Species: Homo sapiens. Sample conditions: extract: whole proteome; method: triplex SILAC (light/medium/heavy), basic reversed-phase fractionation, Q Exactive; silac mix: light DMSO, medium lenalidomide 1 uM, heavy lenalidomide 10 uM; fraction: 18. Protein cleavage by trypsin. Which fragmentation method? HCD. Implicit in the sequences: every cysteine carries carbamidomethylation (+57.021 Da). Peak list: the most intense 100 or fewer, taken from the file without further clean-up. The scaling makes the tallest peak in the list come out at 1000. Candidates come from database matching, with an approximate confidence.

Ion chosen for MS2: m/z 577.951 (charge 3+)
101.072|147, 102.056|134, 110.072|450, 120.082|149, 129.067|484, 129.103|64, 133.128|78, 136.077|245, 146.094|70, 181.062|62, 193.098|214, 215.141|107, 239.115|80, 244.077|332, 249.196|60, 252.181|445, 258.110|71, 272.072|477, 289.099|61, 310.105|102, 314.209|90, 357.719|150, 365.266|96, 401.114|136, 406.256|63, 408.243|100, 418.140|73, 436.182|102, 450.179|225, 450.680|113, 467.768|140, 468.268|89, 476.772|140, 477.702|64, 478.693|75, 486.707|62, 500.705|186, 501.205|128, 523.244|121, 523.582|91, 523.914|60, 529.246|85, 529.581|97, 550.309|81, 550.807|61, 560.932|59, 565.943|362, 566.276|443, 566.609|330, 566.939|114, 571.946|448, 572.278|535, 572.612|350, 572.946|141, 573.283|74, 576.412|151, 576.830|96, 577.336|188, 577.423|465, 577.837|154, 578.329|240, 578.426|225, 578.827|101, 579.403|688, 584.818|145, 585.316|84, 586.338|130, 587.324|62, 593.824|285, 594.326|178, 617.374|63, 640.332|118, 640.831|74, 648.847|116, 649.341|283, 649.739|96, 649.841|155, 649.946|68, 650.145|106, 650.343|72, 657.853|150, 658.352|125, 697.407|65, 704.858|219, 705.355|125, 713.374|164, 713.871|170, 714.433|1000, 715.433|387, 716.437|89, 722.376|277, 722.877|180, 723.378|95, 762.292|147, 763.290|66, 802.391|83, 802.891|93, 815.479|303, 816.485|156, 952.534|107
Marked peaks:
101.072 a1+
102.056 imm. E
110.072 imm. H
120.082 imm. F
129.103 y1-H2O+
239.115 int(HT)
258.110 int(EQ)
272.072 b2-NH3+
289.099 b2+
357.719 y6++
401.114 b3-NH3+
408.243 y7++
418.140 b3+
450.179 b7-H2O++
450.680 b7-H2O++ iso1
467.768 y8-H2O++
468.268 y8-H2O++ iso1
476.772 y8++
500.705 b8-H2O++
501.205 b8-H2O++ iso1
550.309 y9++
550.807 y9++ iso1
571.946 precursor-H2O+++
572.278 precursor-NH3+++
572.612 precursor-NH3+++ iso1
572.946 precursor-NH3+++ iso2
573.283 precursor-NH3+++ iso3
584.818 y10-H2O++
585.316 y10-H2O++ iso1
593.824 y10++
594.326 y10++ iso1
617.374 y5+
648.847 y11-H2O++
649.341 y11-NH3++
649.841 y11-NH3++ iso1
650.343 y11-NH3++ iso2
657.853 y11++
658.352 y11++ iso1
697.407 y6-NH3+
713.374 y12-H2O++
713.871 y12-H2O++ iso1
714.433 y6+
715.433 y6+ iso1
716.437 y6+ iso2
722.376 y12++
722.877 y12++ iso1
723.378 y12++ iso2
762.292 b6-H2O+
763.290 b6-H2O+ iso1
802.391 y13++
802.891 y13++ iso1
815.479 y7+
816.485 y7+ iso1
952.534 y8+
First choice: QCEQSFHTPNSLRK (confidence 99%)
Modifications: only the fixed ones | Share of listed intensity explained: 56% | Backbone bonds with an ion: 9 of 13